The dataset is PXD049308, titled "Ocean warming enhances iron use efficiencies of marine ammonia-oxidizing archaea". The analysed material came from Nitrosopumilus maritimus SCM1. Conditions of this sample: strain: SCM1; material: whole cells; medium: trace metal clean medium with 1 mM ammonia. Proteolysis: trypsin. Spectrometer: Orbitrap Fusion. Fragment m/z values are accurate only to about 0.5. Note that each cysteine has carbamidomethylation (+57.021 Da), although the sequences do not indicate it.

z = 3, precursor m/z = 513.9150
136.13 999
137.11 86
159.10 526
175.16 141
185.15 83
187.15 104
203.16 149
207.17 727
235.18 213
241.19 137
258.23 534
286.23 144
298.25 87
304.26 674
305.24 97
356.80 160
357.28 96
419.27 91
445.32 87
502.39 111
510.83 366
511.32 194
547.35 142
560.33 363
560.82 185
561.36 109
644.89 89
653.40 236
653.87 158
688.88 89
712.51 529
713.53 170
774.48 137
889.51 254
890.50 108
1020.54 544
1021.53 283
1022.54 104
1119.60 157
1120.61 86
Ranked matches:
1. YAWVMDNIKDER, probability 0.99
Modifications: none
Calculated monoisotopic mass: 1538.7188 Da
Intensity explained: 67%
Bond coverage: 10 of 11
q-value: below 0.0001
Protein: Elongation factor 1-alpha (tuf, A9A3J8)
Observed mass: 1538.723 Da
Annotation: 136.13 (immonium Y) | 159.10 (immonium W) | 175.16 (y1) | 207.17 (a2) | 235.18 (b2) | 286.23 (y2-H2O) | 304.26 (y2) | 419.27 (y3) | 445.32 (y7^2) | 510.83 (y8^2) | 547.35 (y4) | 560.33 (y9^2) | 653.40 (y10^2) | 688.88 (y11^2) | 774.48 (y6) | 889.51 (y7) | 890.50 (y7+i) | 1020.54 (y8) | 1021.53 (y8+i) | 1119.60 (y9) | 1120.61 (y9+i)